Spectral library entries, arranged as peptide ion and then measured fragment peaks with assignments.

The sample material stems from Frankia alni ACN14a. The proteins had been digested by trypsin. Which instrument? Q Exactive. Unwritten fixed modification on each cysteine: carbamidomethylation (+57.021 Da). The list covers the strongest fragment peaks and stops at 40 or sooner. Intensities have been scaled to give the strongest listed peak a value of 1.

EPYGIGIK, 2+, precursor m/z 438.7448
(70.0659,0.203) "P immonium"
(72.0815,0.150)
(84.0454,0.030) "E-H2O immonium"
(84.0813,0.056) "K-NH3 immonium"
(86.0971,0.338) "L/I immonium"
(102.0554,0.029) "a1"
(120.0811,0.025)
(129.1024,0.141) "y1-H2O"
(130.0864,0.160) "y1-NH3"
(136.0758,1.000) "Y immonium"
(143.1180,0.111) "GI-CO internal"
(147.1129,0.397) "y1"
(171.1131,0.042) "GI internal"
(175.1191,0.035)
(181.0972,0.367)
(185.1650,0.110)
(193.0973,0.027) "YG-CO internal"
(209.0923,0.421) "b2-H2O"
(221.0923,0.101) "YG internal"
(228.1343,0.055) "GIG internal"
(260.1967,0.047) "y2"
(276.1546,0.025)
(306.1818,0.078)
(313.2232,0.057)
(317.2184,0.535) "y3"
(323.1913,0.028)
(325.6973,0.049) "y6^2"
(341.2203,0.039) "GIGI internal"
(344.1599,0.081)
(372.1550,0.094) "b3-H2O"
(374.2231,0.066) "y7^2"
(391.1980,0.055) "YGIG internal"
(429.1769,0.167) "b4-H2O"
(430.3015,0.093) "y4"
(451.2683,0.035)
(476.2905,0.040)
(487.3239,0.495) "y5"
(514.2668,0.049)
(650.3868,0.211) "y6"
(666.3434,0.068)
Posterior probability: 99%